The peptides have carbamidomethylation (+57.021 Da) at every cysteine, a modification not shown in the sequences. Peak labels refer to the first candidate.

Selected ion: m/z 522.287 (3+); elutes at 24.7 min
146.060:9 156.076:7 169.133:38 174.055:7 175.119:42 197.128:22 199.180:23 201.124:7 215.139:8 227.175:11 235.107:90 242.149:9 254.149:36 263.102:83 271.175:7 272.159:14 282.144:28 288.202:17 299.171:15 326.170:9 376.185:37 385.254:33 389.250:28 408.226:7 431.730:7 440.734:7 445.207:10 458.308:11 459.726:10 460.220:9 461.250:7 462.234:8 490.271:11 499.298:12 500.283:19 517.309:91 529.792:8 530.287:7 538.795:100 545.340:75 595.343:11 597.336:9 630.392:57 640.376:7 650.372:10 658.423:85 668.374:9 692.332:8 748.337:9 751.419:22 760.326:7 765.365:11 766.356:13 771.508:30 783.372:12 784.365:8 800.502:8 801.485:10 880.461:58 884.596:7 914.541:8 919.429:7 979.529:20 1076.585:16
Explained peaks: 538.795 = y9^2; 235.107 = a2; 263.102 = b2; 880.461 = y7; 175.119 = y1; 169.133 = PV-CO internal; 376.185 = b3; 385.254 = y3; 199.180 = LI-CO internal; 197.128 = PV internal; 751.419 = y6; 979.529 = y8; 288.202 = y2; 1076.585 = y9; 227.175 = LI internal; 490.271 = y8^2; 650.372 = y5; 326.170 = PVQ(deam) internal; 529.792 = y9-H2O^2; 692.332 = PVQ(deam)TQH internal; 440.734 = y7^2; 530.287 = y9-NH3^2; 431.730 = y7-H2O^2; 271.175 = y2-NH3
Best match: DFLIPVQ(deam)TQHPIR
Reliability: 0.99
Mods: deamidation on Q7; Chemical formula: C72H113N19O20; Matched intensity: 48%; Stretches of unproven order: D1-F2, Q9-H10

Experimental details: Species: Homo sapiens. Conditions of this sample: run type: fraction series; strain: Jurkat; material: cell lysate; extract: ubiquitinated peptides (COFRADIC enrichment); method: Q Exactive. The peptide ions were fragmented by HCD.